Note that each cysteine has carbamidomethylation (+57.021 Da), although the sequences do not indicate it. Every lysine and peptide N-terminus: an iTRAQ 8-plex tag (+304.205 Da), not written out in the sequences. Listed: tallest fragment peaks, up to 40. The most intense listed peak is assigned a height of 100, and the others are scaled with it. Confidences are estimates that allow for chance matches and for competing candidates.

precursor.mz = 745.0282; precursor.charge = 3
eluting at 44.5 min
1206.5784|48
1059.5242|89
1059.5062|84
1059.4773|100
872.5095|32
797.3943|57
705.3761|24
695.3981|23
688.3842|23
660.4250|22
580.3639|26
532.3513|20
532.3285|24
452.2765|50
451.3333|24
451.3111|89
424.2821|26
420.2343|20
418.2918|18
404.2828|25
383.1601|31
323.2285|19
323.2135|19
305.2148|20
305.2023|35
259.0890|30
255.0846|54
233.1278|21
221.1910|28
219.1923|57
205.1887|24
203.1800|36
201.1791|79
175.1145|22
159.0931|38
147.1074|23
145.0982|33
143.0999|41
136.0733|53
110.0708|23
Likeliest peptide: FTEDFDFMAMNEK (prob. 99%)
Modifications: only the fixed ones
Elemental formula: C86[13C]14H149N21[15N]2O30S2
Error: -2.9 ppm
Share of listed intensity explained: 27%
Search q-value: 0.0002
Order not shown by the fragments: T2-D4, F5-D6, M8-N11
Interpreted peaks:
451.3111: y1
1059.5062: b6
797.3943: b4
452.2765: b1
1206.5784: b7
424.2821: a1
580.3639: y2
305.2148: cleaved tag

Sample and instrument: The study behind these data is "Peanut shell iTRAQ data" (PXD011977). The biological material was derived from Arachis hypogaea. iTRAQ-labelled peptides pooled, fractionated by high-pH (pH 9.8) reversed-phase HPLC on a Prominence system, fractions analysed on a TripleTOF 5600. For digestion, trypsin was used. The spectra were recorded on TripleTOF 5600.